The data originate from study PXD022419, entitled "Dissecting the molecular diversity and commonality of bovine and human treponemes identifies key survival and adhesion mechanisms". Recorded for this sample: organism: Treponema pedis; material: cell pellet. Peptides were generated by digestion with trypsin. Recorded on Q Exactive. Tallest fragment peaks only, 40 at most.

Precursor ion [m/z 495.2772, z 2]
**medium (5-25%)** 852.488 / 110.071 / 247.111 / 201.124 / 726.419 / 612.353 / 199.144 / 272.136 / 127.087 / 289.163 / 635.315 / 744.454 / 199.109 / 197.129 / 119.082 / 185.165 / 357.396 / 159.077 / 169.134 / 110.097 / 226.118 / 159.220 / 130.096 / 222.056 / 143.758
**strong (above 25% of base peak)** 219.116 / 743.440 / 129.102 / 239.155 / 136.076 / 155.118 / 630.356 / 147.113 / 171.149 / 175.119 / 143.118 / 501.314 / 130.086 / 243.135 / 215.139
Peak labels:
175.119: y1
289.163: y2
501.314: y4
630.356: y5
743.440: y6
247.111: b2
272.136: y2-NH3
726.419: y6-NH3
219.116: a2
Peptide call: M[+15.9949]VLEIVNR
Reliability: firm, 99%
Could also be: none in contention
Modified residues: oxidation on M1
Precursor mass error: +2.3 ppm
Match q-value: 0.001
Observed mass: 988.540 Da